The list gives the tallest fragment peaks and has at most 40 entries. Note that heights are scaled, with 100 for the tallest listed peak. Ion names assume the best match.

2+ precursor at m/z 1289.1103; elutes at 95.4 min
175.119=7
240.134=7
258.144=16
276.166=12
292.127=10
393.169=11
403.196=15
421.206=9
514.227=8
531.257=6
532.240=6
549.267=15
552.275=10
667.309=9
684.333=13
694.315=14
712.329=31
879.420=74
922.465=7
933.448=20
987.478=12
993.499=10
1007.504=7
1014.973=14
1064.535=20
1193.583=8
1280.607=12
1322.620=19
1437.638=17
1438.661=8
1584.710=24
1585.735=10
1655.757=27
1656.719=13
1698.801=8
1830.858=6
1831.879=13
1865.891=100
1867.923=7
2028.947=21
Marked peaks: y16 (1865.891), y7 (879.420), b6 (712.329), y14 (1655.757), y13 (1584.710), y17 (2028.947), y9 (1064.535), y16^2 (933.448), y11 (1322.620), y12 (1437.638), b3 (258.144), b5 (549.267), b4-18 (403.196), b6-18 (694.315), y17^2 (1014.973), a6 (684.333), precursor-17^2 (1280.607), y2 (276.166), b9 (993.499), internal-YQ (292.127), y4 (552.275), b4 (421.206), y10 (1193.583), b15 (1698.801), y1 (175.119), b8 (922.465), b3-18 (240.134), y8 (1007.504), b5-17 (532.240), b5-18 (531.257)
Proposed sequence: GVTYQYPIAFDEEGKPTEFETR
Est. probability: 99%
Other possibilities: none found
Theoretical neutral mass: 2576.2071 Da
Mass error: -0.4 ppm
Intensity explained: 85%
Bonds covered: 15 of 21
Measured neutral mass: 2576.206 Da

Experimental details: Proteolytic enzyme: trypsin. The fragmentation method was HCD, and the measurements were made on Orbitrap Exploris 480.